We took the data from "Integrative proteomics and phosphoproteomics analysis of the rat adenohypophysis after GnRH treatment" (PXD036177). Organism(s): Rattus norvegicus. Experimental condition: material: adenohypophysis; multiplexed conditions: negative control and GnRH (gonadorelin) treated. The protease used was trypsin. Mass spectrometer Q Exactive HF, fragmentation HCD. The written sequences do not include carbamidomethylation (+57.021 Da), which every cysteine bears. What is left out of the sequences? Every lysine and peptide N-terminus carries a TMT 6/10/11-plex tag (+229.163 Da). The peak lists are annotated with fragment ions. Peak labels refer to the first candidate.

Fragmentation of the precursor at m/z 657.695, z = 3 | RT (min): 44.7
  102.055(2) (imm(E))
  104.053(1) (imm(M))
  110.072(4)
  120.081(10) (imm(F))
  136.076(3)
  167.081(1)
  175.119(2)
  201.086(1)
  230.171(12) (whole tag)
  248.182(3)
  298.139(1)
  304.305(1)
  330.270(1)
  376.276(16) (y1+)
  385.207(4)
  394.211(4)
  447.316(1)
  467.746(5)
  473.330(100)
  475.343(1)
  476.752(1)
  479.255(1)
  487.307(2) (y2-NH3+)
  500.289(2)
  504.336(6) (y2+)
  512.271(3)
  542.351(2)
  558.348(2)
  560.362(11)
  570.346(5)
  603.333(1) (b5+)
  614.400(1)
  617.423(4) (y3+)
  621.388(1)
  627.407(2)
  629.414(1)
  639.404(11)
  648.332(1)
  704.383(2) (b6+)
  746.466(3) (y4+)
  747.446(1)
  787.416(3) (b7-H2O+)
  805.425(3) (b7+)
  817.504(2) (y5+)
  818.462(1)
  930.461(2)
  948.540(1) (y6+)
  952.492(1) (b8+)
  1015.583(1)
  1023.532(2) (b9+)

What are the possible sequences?
GGSTATTFAMAELQK
Assignment confidence: very high, 99%

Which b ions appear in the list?
b5, b6, b7, b8 and b9.

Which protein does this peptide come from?
Multimerin 2 (Mmrn2, A0A8I6GHU7), residues 985 to 999 (other genes whose proteins hold it: 1).